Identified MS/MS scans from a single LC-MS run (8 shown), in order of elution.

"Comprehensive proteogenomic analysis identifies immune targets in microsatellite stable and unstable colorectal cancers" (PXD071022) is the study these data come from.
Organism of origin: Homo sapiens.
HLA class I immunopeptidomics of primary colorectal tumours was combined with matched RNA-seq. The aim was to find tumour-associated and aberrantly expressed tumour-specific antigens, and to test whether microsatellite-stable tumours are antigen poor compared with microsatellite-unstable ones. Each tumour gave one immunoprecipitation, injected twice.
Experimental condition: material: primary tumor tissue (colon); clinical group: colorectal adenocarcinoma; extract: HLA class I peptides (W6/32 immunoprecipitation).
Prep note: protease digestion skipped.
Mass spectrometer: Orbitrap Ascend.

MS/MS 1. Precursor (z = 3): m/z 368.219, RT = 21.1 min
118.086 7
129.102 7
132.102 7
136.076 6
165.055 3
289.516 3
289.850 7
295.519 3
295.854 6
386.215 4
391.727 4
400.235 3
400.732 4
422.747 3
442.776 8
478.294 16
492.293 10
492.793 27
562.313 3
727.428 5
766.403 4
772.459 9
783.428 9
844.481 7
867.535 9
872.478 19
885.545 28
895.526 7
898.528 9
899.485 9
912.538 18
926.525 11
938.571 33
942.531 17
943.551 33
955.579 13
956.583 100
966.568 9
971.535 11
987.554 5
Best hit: RKMEKQAVL
Assignment confidence: 85%
Explained peaks: 943.55 (a8+) | 872.48 (b7+) | 971.54 (b8+) | 783.43 (b6-H2O+) | 132.10 (y1+) | 844.48 (a7+)

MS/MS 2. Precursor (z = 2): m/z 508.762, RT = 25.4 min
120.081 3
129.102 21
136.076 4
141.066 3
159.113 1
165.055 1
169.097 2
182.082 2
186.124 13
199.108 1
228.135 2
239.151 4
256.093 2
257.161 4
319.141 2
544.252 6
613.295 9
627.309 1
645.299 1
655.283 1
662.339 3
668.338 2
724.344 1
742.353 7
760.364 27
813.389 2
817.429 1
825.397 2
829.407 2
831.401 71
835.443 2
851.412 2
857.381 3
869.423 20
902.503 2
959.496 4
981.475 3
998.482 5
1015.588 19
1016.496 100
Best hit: GKAFSRSTY
Assignment confidence: 99%
Explained peaks: 831.40 (y7+) | 760.36 (y6+) | 186.12 (b2+) | 613.30 (y5+) | 742.35 (y6-H2O+) | 136.08 (Imm-Y) | 959.50 (y8+) | 239.15 (b3-H2O+) | 257.16 (b3+) | 120.08 (Imm-F) | 835.44 (b8+) | 169.10 (b2-NH3+) | 182.08 (y1+) | 813.39 (y7-H2O+) | 817.43 (b8-H2O+)

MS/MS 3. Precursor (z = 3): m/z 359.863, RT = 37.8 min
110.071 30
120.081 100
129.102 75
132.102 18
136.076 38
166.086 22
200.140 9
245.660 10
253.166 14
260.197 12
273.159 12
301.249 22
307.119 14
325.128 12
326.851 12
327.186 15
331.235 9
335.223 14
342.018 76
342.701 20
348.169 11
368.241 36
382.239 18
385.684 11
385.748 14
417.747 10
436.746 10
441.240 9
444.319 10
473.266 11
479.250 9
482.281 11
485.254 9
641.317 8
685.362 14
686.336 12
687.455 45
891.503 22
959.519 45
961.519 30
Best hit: DQM(ox)SRLAKL
Assignment confidence: 90%
Explained peaks: 687.46 (y6+) | 132.10 (y1+) | 385.75 (y7-CH4SO++) | 335.22 (y6-H2O++) | 260.20 (y2+) | 473.27 (y8-NH3++) | 417.75 (y7++) | 444.32 (y4+) | 331.24 (y3+)

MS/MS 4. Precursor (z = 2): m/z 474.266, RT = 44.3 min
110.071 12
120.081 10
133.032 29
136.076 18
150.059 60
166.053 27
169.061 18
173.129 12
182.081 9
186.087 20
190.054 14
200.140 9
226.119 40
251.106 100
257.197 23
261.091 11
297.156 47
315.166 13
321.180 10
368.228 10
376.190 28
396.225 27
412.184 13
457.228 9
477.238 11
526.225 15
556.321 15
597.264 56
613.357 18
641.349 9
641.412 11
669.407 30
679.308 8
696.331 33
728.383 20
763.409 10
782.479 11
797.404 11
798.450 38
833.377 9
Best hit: AKTGLTPLM(ox)
Assignment confidence: 90%
Explained peaks: 376.19 (y3+) | 166.05 (y1+) | 477.24 (y4+) | 782.48 (b8+) | 200.14 (b2+)

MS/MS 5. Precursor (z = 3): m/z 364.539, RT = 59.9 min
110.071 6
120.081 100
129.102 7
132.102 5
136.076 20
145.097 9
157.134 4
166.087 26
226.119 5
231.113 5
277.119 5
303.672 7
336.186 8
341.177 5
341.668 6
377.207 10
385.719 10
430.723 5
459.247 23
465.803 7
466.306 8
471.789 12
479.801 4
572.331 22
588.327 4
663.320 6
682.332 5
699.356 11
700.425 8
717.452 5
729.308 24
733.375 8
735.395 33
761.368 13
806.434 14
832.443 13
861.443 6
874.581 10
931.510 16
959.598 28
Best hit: LATAYIHRF
Assignment confidence: 99%
Explained peaks: 120.08 (Imm-F) | 735.40 (y5+) | 166.09 (y1+) | 459.25 (y3+) | 572.33 (y4+) | 136.08 (Imm-Y) | 806.43 (y6+) | 110.07 (Imm-H) | 157.13 (a2+)

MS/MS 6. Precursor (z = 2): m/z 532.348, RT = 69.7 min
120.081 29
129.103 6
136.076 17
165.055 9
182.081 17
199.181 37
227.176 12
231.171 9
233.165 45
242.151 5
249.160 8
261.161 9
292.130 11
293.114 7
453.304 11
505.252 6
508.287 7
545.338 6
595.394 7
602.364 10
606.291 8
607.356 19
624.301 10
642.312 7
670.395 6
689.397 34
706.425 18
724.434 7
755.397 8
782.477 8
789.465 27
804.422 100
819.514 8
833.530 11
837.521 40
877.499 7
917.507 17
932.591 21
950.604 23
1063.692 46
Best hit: ILLEHKVVL
Assignment confidence: 99%
Explained peaks: 1063.69 (precursor+) | 837.52 (y7+) | 199.18 (a2+) | 950.60 (y8+) | 932.59 (b8+) | 706.43 (y6-H2O+) | 227.18 (b2+) | 833.53 (b7+) | 231.17 (y2+) | 819.51 (y7-H2O+) | 595.39 (y5+) | 508.29 (LEHK internal) | 724.43 (y6+)

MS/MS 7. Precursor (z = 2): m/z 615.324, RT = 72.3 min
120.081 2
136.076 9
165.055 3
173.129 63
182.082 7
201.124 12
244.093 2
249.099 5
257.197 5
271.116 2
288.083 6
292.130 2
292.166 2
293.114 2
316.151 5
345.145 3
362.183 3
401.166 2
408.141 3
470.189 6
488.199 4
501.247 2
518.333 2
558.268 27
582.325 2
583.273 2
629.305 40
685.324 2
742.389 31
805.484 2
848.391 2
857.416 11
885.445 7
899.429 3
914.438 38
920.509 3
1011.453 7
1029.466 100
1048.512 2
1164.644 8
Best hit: YKILTSVDQY
Assignment confidence: 90%
Explained peaks: 136.08 (Imm-Y) | 182.08 (y1+) | 408.14 (y3-NH3+) | 920.51 (b8+) | 518.33 (b4+) | 292.13 (y2-H2O+) | 293.11 (y2-NH3+) | 805.48 (b7+) | 292.17 (b2+)
Probably mixed in: SLDGDLAGRYY, charge 2, m/z 615.29; its peaks: 201.12 (b2+) | 316.15 (b3+) | 345.15 (y2+) | 488.20 (b5+) | 501.25 (y3+) | 558.27 (y4+) | 629.31 (y5+) | 742.39 (y6+) | 857.42 (y7+) | 885.45 (b9+) | 914.44 (y8+) | 1029.47 (y9+) | 1048.51 (b10+)

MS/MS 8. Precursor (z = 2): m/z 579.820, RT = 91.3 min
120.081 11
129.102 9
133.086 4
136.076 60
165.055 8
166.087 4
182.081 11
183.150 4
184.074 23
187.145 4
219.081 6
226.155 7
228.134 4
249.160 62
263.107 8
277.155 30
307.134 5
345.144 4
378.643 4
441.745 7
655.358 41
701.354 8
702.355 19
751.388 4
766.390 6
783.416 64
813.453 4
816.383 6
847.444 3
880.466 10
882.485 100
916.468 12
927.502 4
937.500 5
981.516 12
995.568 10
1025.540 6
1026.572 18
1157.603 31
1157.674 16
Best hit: YLVQGRYFL
Assignment confidence: 99%
Explained peaks: 882.49 (y7+) | 783.42 (y6+) | 249.16 (a2+) | 136.08 (Imm-Y) | 655.36 (y5+) | 277.16 (b2+) | 120.08 (Imm-F) | 880.47 (b7+) | 995.57 (y8+) | 441.75 (y7++) | 766.39 (y6-NH3+) | 228.13 (VQ internal)